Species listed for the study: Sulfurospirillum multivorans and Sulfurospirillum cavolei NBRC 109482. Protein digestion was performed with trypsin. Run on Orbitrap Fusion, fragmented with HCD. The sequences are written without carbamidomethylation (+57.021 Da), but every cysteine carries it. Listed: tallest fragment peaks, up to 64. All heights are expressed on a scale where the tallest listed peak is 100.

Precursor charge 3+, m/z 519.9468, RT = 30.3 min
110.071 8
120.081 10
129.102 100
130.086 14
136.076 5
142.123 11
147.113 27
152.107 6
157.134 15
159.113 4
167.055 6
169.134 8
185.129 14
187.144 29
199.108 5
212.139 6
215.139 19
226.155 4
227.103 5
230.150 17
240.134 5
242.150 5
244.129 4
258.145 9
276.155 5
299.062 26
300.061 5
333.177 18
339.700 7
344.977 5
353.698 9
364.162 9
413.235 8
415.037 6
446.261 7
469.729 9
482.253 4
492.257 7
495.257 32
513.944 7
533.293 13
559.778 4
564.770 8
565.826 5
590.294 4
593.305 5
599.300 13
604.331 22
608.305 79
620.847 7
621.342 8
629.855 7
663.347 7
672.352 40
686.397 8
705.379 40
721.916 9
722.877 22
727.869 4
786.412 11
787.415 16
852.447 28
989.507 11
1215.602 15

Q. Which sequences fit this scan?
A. LTKPEHFTASIGEK [0.99]

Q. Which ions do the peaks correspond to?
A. 147.113: y1, 276.155: y2, 333.177: y3, 446.261: y4, 533.293: y5, 604.331: y6, 705.379: y7, 852.447: y8, 989.507: y9, 495.257: y9^2+, 559.778: y10^2+, 1215.602: y11, 608.305: y11^2+, 672.352: y12^2+, 722.877: y13^2+, 482.253: y13^3+, 215.139: b2, 353.698: b6^2+, 129.102: y1-H2O, 130.086: y1-NH3, 258.145: y2-H2O, 599.300: y11-H2O^2+, 663.347: y12-H2O^2+, 187.144: a2, 513.944: precursor-H2O^3+, 199.108: PE-CO internal, 212.139: TK-H2O internal, 226.155: KP internal, 227.103: PE internal, 230.150: TK internal, 364.162: PEH internal, 492.257: KPEH internal, 110.071: imm(H), 120.081: imm(F)